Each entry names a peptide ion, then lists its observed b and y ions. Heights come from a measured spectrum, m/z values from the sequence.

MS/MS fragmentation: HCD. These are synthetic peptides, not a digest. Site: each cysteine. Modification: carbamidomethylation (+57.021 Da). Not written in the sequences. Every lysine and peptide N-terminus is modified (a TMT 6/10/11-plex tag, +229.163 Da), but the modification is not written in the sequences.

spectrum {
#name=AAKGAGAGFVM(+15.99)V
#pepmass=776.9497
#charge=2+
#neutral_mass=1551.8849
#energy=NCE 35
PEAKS
265.122 | 160 <y2>
301.207 | 60 <b1>
364.190 | 30 <y3>
372.244 | 40 <b2>
457.795 | 50 <b6²⁺>
493.313 | 110 <b7²⁺>
521.824 | 390 <b8²⁺>
595.358 | 1000 <b9²⁺>
644.893 | 650 <b10²⁺>
718.410 | 100 <b11²⁺>
729.502 | 50 <b3>
786.524 | 30 <b4>
857.561 | 30 <b5>
914.582 | 30 <b6>
985.620 | 40 <b7>
1042.641 | 70 <b8>
1189.709 | 110 <b9>
1288.778 | 30 <b10>
}

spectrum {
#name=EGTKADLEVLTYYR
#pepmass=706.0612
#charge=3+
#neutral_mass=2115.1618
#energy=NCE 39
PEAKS
175.119 | 490 <y1>
338.182 | 70 <y2>
359.213 | 180 <b1>
416.234 | 60 <b2>
437.774 | 100 <b4²⁺>
473.292 | 60 <b5²⁺>
501.246 | 60 <y3>
517.282 | 40 <b3>
530.806 | 1000 <b6²⁺>
587.348 | 160 <b7²⁺>
602.293 | 90 <y4>
651.869 | 690 <b8²⁺>
701.403 | 410 <b9²⁺>
715.377 | 90 <y5>
757.945 | 150 <b10²⁺>
800.451 | 50 <y11²⁺>
808.469 | 70 <b11²⁺>
814.446 | 120 <y6>
850.975 | 20 <y12²⁺>
879.485 | 110 <y13²⁺>
943.488 | 50 <y7>
971.532 | 70 <b13²⁺>
1056.572 | 230 <y8>
1060.604 | 10 <b6>
1171.599 | 30 <y9>
1242.636 | 30 <y10>
}

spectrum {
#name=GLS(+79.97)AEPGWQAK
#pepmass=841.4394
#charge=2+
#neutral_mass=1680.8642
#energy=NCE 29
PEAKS
287.192 | 100 <b1>
376.276 | 490 <y1>
400.276 | 210 <b2>
447.313 | 220 <y2>
567.274 | 40 <b3>
575.371 | 190 <y3>
761.451 | 60 <y4>
767.354 | 380 <b5>
818.472 | 50 <y5>
915.525 | 1000 <y6>
1044.568 | 90 <y7>
1115.605 | 170 <y8>
1306.603 | 40 <b10>
}

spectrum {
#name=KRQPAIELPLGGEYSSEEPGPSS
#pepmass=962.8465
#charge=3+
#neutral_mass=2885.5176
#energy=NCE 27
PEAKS
290.135 | 170 <y3>
347.156 | 50 <y4>
444.209 | 1000 <y5>
573.251 | 40 <y6>
576.885 | 10 <b6²⁺>
641.406 | 40 <b7²⁺>
697.948 | 100 <b8²⁺>
803.016 | 40 <b10²⁺>
831.527 | 20 <b11²⁺>
924.559 | 50 <b13²⁺>
1006.091 | 50 <b14²⁺>
1049.607 | 30 <b15²⁺>
1093.123 | 30 <b16²⁺>
1157.644 | 130 <b17²⁺>
1222.165 | 730 <b18²⁺>
1299.202 | 50 <b20²⁺>
}